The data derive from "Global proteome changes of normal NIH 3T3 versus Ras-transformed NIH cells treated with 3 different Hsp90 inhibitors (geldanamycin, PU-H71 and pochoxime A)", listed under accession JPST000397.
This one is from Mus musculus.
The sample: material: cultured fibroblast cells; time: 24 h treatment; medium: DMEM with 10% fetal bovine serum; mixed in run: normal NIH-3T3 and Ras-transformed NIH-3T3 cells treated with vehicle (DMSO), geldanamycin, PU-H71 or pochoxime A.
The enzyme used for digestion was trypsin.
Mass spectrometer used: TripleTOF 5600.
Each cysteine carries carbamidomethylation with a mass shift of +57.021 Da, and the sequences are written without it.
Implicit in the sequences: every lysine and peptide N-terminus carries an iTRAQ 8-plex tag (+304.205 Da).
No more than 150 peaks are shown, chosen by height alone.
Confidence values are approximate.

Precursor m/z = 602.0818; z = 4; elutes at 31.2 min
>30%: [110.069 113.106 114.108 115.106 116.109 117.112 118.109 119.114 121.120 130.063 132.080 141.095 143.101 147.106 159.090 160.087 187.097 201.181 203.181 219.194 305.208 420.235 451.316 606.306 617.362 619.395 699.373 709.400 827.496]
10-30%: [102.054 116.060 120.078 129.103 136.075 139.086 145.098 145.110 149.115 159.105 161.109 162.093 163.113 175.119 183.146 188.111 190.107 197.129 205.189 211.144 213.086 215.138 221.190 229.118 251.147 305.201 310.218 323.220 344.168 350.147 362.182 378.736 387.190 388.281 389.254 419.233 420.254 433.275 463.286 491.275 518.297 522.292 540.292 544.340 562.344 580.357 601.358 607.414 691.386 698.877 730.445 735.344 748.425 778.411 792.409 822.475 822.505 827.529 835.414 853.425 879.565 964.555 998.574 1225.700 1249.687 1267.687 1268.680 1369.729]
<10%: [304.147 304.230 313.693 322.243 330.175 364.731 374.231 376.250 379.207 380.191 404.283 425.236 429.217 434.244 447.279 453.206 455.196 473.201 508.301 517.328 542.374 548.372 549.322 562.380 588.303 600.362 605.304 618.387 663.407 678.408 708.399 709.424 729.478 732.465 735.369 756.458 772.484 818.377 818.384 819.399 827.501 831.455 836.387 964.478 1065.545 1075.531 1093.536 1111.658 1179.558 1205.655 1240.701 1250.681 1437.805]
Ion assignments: 451.316 y1 +K, 580.357 y2 +E, 709.400 y3 +E, 822.475 y4 +I, 420.235 b1 +D, 491.275 b2 +A, 606.306 b3 +D, 735.344 b4 +E, 836.387 b5 +T, 699.373 b7^2 +KE, 792.409 b8^2 +W, 562.344 y2-18, 691.386 y3-18, 818.377 b5-18, 463.286 a2, 748.425 KEW internal, 102.054 immonium E, 159.090 immonium W, 305.208 intact tag, 113.106 reporter ion, 114.108 reporter ion, 115.106 reporter ion, 116.109 reporter ion, 117.112 reporter ion, 118.109 reporter ion, 119.114 reporter ion, 121.120 reporter ion
Call: DADETKEWIEEK - 99%
PTMs: only the fixed ones | Molecular formula: C85[13C]21H169N24[15N]3O35 | Monoisotopic mass: 2404.2890 Da | Precursor mass error: +3.8 ppm | Bond coverage: 10 of 11 | From protein: Spectrin alpha chain, non-erythrocytic 1 (Sptan1, P16546) | Taxon: Mus musculus | Observed mass: 2404.298 Da | Order not fixed by the main ion series: K6-E7